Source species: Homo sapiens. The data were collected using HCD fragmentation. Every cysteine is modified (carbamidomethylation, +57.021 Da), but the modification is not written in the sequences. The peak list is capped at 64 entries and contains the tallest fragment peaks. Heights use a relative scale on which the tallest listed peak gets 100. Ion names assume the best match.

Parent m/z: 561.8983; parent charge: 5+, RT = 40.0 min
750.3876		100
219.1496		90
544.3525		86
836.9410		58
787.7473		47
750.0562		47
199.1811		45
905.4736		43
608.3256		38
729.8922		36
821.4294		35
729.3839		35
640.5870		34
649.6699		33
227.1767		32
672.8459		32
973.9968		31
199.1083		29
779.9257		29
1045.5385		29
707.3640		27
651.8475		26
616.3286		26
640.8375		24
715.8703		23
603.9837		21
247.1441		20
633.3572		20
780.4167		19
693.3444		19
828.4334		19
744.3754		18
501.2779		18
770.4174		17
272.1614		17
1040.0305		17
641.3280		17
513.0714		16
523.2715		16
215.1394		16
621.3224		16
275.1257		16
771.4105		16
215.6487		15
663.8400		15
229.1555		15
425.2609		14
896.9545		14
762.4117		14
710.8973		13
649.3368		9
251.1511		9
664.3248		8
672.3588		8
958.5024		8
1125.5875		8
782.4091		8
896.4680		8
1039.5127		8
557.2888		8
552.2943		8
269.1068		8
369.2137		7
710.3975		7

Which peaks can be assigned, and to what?
215.65 is y3^2 +VRR | 501.28 is y8^2 | 616.33 is y10^2 +TE | 651.85 is y11^2 +A | 715.87 is y12^2 +Q | 779.93 is y13^2 +K | 836.94 is y14^2 +N | 905.47 is y15^2 +H | 603.98 is y15^3 | 974.00 is y16^2 +H | 649.67 is y16^3 | 1039.51 is y17^2 +M | 693.34 is y17^3 | 750.06 is y19^3 +GI | 787.75 is y20^3 +L | 821.43 is y21^3 +T | 247.14 is b2 +VF | 557.29 is y9-NH3^2 | 707.36 is y12-NH3^2 | 771.41 is y13-NH3^2 | 828.43 is y14-NH3^2 | 896.47 is y15-H2O^2 | 896.95 is y15-NH3^2 | 219.15 is a2 | 199.11 is internal PT | 215.14 is internal TL | 269.11 is internal MH | 272.16 is internal TLG | 275.13 is internal HH | 369.21 is internal PTLG | 750.39 is y19^3 M+1

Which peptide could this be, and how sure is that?
VFPTLGIMHHNKQATENAKEEVRR
Certainty: high

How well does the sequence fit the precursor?
The error is +1.7 ppm relative to the theoretical m/z of 561.8974.

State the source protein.
Elongation factor 1-gamma (EEF1G, P26641), residues 114 to 137.